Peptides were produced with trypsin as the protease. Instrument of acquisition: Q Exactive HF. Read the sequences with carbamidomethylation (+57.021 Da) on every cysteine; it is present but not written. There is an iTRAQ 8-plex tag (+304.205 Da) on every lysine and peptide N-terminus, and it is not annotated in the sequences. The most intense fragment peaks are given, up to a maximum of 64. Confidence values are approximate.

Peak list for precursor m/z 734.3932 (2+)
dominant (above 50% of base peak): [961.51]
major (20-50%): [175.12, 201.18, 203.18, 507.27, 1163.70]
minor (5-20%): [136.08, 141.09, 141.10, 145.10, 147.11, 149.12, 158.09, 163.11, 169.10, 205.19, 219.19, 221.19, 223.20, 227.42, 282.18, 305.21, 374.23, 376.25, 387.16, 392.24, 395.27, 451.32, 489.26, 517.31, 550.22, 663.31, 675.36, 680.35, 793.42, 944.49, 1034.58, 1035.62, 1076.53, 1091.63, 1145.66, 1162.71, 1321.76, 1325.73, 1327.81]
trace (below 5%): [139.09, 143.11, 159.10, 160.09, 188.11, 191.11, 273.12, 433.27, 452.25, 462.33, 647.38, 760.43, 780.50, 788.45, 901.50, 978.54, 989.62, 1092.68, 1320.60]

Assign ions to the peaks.
* 175.12 = y1
* 680.35 = y5
* 793.42 = y6
* 961.51 = y8
* 1076.53 = y9
* 392.24 = b1
* 507.27 = b2
* 675.36 = b4
* 788.45 = b5
* 158.09 = y1-NH3
* 273.12 = y2-NH3
* 387.16 = y3-NH3
* 550.22 = y4-NH3
* 663.31 = y5-NH3
* 944.49 = y8-NH3
* 489.26 = b2-H2O
* 141.10 = internal PA-CO
* 169.10 = internal PA
* 282.18 = internal PAI
* 395.27 = internal PAIL
* 136.08 = imm Y

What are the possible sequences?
{"SDPAILYNDR": 0.95}

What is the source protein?
Phosphodiesterase (PDE1C, A0A452F1K7), residues 354 to 363; the same sequence is also encoded elsewhere (other genes: 1).